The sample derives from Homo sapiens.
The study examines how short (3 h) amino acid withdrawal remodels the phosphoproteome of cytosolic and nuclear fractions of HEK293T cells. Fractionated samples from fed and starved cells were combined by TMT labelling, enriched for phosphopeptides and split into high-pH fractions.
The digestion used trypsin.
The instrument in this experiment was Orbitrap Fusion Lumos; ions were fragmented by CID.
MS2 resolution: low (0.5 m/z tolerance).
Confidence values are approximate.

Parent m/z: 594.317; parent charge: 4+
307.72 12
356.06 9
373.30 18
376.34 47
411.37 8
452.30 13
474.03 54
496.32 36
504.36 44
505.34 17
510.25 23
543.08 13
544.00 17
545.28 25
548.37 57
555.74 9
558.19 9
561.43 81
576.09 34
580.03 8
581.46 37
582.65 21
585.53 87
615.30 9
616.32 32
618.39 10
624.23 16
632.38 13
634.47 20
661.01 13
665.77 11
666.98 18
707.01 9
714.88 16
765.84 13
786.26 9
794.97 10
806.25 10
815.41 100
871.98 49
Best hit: [TMT6plex]-QAQTQTS[Phospho]PEHLVLQQK[TMT6plex], probability 0.80; [TMT6plex]-QAQTQT[Phospho]SPEHLVLQQK[TMT6plex], probability 0.10; [TMT6plex]-QAQT[Phospho]QTSPEHLVLQQK[TMT6plex], probability 0.05
Source protein: Cip1-interacting zinc finger protein (CIZ1, Q9ULV3); Position in protein: 344-359; Protein's organism: Homo sapiens; Precursor neutral mass: 2373.239 Da
Annotation for the leading candidate: 373.30 y4++, 376.34 y1+, 504.36 y2+, 505.34 y2+ M+1, 576.09 b8++, 615.30 y3-NH3+, 632.38 y3+, 661.01 y9++, 765.84 b11++, 794.97 y11++, 815.41 b12++, 871.98 b13++